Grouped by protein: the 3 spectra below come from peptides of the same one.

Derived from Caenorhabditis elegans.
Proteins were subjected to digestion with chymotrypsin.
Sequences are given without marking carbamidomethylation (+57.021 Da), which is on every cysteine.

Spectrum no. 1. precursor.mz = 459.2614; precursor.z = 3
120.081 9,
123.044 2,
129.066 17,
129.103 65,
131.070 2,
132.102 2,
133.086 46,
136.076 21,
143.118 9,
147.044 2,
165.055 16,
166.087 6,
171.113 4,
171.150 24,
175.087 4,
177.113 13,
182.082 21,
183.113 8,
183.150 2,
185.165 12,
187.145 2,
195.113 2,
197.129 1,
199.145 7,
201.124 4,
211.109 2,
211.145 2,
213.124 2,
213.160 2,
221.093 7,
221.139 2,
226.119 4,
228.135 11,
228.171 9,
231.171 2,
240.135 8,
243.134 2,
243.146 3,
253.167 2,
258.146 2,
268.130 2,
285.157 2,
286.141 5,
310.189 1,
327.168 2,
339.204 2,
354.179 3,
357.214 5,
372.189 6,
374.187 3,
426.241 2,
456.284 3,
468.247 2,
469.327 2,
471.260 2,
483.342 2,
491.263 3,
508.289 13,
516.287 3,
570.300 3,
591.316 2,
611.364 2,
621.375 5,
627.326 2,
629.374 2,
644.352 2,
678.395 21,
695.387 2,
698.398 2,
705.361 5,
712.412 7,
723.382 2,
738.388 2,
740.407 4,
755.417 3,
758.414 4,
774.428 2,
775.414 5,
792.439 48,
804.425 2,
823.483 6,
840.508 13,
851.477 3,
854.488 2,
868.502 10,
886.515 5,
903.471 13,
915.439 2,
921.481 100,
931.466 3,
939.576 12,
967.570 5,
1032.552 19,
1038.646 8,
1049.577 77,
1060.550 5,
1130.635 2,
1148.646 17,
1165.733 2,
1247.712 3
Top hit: GAVVKENGIRGLY
Confidence in the match: 99%
Other possibilities: none close
Assignments: 129.066 [b2] | 136.076 [immonium Y] | 143.118 [internal AV-CO] | 171.113 [internal AV] | 171.150 [internal VV-CO] | 182.082 [y1] | 199.145 [internal VV] | 228.135 [b3] | 228.171 [internal VK] | 240.135 [internal KE-H2O] | 258.146 [internal KE] | 285.157 [internal NGI] | 339.204 [internal VKE-H2O] | 354.179 [internal KEN-H2O] | 357.214 [internal VKE] | 372.189 [internal KEN] | 456.284 [internal VVKE] | 471.260 [internal VKEN] | 491.263 [y4-NH3] | 508.289 [y4] | 516.287 [y9-H2O++] | 621.375 [y5] | 678.395 [y6] | 775.414 [y7-NH3] | 792.439 [y7] | 903.471 [y8-H2O] | 921.481 [y8] | 1032.552 [y9-NH3] | 1049.577 [y9] | 1130.635 [y10-H2O] | 1148.646 [y10] | 1247.712 [y11]

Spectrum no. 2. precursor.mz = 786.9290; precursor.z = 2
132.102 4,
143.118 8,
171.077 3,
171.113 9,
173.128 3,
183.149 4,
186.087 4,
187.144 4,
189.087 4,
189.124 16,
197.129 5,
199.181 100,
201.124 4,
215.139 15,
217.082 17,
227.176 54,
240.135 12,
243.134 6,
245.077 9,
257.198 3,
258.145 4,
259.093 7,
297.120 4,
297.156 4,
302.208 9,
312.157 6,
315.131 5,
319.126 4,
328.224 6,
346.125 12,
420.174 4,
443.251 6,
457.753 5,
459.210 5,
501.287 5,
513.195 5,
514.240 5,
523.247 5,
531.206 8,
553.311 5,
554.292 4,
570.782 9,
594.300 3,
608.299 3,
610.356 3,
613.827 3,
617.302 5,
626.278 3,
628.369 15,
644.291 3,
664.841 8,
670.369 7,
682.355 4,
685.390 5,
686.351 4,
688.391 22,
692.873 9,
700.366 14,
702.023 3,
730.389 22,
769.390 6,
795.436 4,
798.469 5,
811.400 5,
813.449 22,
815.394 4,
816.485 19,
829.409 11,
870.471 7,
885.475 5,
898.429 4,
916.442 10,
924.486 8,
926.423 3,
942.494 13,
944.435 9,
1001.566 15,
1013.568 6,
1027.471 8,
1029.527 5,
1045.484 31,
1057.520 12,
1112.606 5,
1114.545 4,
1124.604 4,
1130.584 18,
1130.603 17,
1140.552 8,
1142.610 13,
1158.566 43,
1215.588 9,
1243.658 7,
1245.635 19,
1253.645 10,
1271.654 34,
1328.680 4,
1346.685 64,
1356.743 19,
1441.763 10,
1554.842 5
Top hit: LLTDEGQKKEEIGL
Confidence in the match: 99%
Other possibilities: none close
Assignments: 132.102 [y1] | 171.113 [y2-H2O] | 186.087 [internal GQ] | 187.144 [internal LT-CO] | 189.087 [internal TD-CO] | 189.124 [y2] | 197.129 [internal LT-H2O] | 199.181 [a2] | 215.139 [internal LT] | 217.082 [internal TD] | 227.176 [b2] | 240.135 [internal KE-H2O] | 243.134 [internal EI] | 245.077 [internal DE] | 257.198 [internal KK] | 258.145 [internal KE] | 259.093 [internal EE] | 297.120 [internal EGQ-H2O] | 302.208 [y3] | 315.131 [internal EGQ] | 328.224 [b3] | 346.125 [internal TDE] | 443.251 [b4] | 459.210 [internal LTDE] | 501.287 [y9++] | 664.841 [y12-H2O++] | 688.391 [y6] | 692.873 [b12++] | 730.389 [y13++] | 798.469 [y7-H2O] | 816.485 [y7] | 885.475 [b8] | 1001.566 [y9] | 1013.568 [b9] | 1112.606 [y10-H2O] | 1124.604 [b10-H2O] | 1130.603 [y10] | 1142.610 [b10] | 1243.658 [a11] | 1245.635 [y11] | 1253.645 [b11-H2O] | 1271.654 [b11] | 1328.680 [y12-H2O] | 1346.685 [y12] | 1441.763 [b13]

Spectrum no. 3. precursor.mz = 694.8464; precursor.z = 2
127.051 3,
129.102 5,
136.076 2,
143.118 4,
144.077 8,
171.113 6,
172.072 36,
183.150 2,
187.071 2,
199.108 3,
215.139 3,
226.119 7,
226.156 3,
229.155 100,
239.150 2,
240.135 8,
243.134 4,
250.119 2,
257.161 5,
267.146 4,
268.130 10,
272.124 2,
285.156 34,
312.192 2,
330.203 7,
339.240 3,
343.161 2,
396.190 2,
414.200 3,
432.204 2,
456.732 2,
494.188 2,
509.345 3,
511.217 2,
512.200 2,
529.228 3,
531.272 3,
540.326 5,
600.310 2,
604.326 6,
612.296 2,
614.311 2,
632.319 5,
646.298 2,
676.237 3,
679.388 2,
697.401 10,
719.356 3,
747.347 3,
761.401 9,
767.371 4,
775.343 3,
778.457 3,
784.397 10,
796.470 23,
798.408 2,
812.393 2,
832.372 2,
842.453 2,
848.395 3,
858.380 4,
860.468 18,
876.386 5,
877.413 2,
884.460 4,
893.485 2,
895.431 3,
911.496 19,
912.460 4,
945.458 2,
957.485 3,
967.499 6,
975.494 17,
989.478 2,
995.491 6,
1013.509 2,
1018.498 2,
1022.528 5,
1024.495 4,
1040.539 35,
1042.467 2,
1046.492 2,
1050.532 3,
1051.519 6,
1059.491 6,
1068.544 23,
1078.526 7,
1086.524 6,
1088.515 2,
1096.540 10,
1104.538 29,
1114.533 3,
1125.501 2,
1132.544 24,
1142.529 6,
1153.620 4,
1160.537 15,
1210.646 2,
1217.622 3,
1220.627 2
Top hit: NGLEDVRQM(ox)TPL
Confidence in the match: 99%
Other possibilities: none close
Assignments: 143.118 [internal GL-CO] | 144.077 [a2] | 171.113 [internal GL] | 172.072 [b2] | 199.108 [internal TP] | 215.139 [internal LE-CO] | 229.155 [y2] | 243.134 [internal LE] | 257.161 [a3] | 267.146 [b3-H2O] | 268.130 [b3-NH3] | 285.156 [b3] | 312.192 [y3-H2O] | 330.203 [y3] | 396.190 [b4-H2O] | 414.200 [b4] | 432.204 [internal RQM(ox)] | 456.732 [b8++] | 511.217 [b5-H2O] | 512.200 [b5-NH3] | 529.228 [b5] | 531.272 [internal VRQM(ox)] | 600.310 [y10-H2O++] | 697.401 [y6-CH4SO] | 761.401 [y6] | 767.371 [b7-NH3] | 784.397 [b7] | 796.470 [y7-CH4SO] | 842.453 [y7-H2O] | 860.468 [y7] | 884.460 [a8] | 895.431 [b8-NH3] | 911.496 [y8-CH4SO] | 912.460 [b8] | 957.485 [y8-H2O] | 975.494 [y8] | 995.491 [b9-CH4SO] | 1040.539 [y9-CH4SO] | 1042.467 [b9-NH3] | 1059.491 [b9] | 1086.524 [y9-H2O] | 1096.540 [b10-CH4SO] | 1104.538 [y9] | 1132.544 [a10] | 1142.529 [b10-H2O] | 1153.620 [y10-CH4SO] | 1160.537 [b10] | 1210.646 [y11-CH4SO] | 1217.622 [y10]

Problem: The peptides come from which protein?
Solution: Mitochondrial ornithine transporter 1 (CELE_T10F2.2, Q10050).

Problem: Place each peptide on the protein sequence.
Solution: NGLEDVRQMTPL (109-120), LLTDEGQKKEEIGL (203-216), GAVVKENGIRGLY (257-269).

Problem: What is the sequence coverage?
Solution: 13% (39 of 301 residues).